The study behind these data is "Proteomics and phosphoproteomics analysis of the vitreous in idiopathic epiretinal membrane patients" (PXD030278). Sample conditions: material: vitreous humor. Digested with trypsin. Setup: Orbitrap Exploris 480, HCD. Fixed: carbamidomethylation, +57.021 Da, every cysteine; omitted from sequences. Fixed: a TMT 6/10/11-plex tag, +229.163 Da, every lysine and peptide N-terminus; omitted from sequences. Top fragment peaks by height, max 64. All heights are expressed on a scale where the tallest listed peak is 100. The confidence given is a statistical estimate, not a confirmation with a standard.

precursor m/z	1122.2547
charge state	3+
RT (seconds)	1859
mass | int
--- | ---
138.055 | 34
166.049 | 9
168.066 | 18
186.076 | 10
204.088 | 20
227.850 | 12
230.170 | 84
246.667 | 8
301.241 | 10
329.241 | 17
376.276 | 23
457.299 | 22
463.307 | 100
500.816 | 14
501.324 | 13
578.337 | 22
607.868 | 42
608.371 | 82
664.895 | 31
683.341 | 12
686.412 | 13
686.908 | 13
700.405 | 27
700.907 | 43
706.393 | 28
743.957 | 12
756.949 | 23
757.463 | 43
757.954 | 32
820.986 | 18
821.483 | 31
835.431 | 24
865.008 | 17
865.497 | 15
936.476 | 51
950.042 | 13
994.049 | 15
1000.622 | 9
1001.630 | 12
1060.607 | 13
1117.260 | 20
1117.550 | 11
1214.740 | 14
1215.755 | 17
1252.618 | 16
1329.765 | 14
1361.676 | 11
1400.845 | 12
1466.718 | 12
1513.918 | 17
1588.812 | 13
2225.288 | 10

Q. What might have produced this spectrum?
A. VQWKVDNALQSGNSQESVTEQDSK [confident]

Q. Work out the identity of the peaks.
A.
230.170 tag ion
301.241 a1
329.241 b1
376.276 y1
457.299 b2
463.307 y2
500.816 b4²⁺
578.337 y3
607.868 b6²⁺
664.895 b7²⁺
700.405 b8²⁺
700.907 b8²⁺ isotope
706.393 y4
756.949 b9²⁺
820.986 b10²⁺
821.483 b10²⁺ isotope
835.431 y5
936.476 y6
950.042 b13²⁺
1000.622 b4
1214.740 b6
1361.676 y21²⁺
1466.718 y11

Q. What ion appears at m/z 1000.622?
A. You are looking at b4 at m/z 1000.622, which corresponds to the first 4 residues (VQWK), charge 1+.

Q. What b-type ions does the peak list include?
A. b1, b2, b4, b6, b7, b8, b9, b10 and b13.

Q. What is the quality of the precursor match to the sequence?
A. Error in ppm: -2.7 (calculated m/z 1122.2578).

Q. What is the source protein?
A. Immunoglobulin kappa constant (IGKC, P01834), residues 39 to 62; number of other genes with the same peptide: 1.